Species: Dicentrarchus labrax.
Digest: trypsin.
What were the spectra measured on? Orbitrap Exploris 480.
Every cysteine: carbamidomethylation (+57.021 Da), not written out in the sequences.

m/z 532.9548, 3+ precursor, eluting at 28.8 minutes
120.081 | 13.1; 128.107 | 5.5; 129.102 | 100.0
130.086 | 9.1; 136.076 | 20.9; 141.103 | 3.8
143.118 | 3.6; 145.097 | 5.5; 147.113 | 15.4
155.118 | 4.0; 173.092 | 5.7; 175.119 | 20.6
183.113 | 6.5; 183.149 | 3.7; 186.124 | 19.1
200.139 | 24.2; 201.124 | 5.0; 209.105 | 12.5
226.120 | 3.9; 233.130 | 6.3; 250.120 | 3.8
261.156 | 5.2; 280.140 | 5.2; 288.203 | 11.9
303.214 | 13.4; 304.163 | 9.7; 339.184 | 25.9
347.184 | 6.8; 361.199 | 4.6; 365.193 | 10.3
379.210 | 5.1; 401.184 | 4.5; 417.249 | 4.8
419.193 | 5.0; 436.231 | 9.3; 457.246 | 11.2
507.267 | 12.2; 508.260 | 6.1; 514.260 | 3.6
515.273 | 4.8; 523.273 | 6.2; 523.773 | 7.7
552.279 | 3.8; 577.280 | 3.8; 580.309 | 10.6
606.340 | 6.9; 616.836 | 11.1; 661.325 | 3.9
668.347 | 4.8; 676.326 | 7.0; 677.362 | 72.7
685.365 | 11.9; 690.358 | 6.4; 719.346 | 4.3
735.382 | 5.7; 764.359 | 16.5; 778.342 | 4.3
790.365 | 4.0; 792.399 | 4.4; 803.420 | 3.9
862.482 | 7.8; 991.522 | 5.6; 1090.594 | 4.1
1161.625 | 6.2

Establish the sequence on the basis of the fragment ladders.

With a charge of 3+, the precursor at m/z 532.9548 amounts to 1595.843 Da as a neutral molecule.

y series (read from the C-terminus; start 19.018, water plus a proton):
y1 175.119: +156.101 = R
y2 288.203: +113.084 = L/I
y3 417.249: +129.046 = E
y4 580.309: +163.060 = Y
y5 677.362: +97.053 = P
y7 862.482: +185.120 = a gap, perhaps G + K
y8 991.522: +129.040 = E
y9 1090.594: +99.072 = V
y10 1161.625: +71.031 = A
Mass difference, last y ion to MH+: 435.22 = an unread stretch

b ladder from the N-terminus, baseline proton = 1.007:
b? 365.193: +364.186 = an unread stretch
b? 436.231: +71.038 = A
b? 507.267: +71.036 = A
b? 606.340: +99.073 = V
b? 735.382: +129.042 = E
b? 792.399: +57.017 = G

b 792.399 plus y 677.362 differs from the neutral mass plus two protons by 128.10 = K

From these steps alone: {364.186}AAVEGKPYELR. I and L are not distinguished.

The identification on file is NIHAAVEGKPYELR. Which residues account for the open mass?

NIH weighs 364.186, for the gap of 364.186.
Its calculated mass is 1595.842 Da, and the precursor gives 1595.843.

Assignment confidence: 99%
Peak identities: [(175.12, "y1"), (288.20, "y2"), (417.25, "y3"), (580.31, "y4"), (677.36, "y5"), (339.18, "y5²⁺"), (862.48, "y7"), (991.52, "y8"), (1090.59, "y9"), (1161.63, "y10"), (616.84, "y11²⁺"), (685.37, "y12²⁺"), (457.25, "y12³⁺"), (365.19, "b3"), (436.23, "b4"), (507.27, "b5"), (606.34, "b6"), (735.38, "b7"), (792.40, "b8"), (347.18, "b3-H2O"), (200.14, "a2"), (186.12, "internal GK"), (209.11, "internal HA"), (280.14, "internal HAA"), (379.21, "internal HAAV"), (136.08, "Imm-Y")]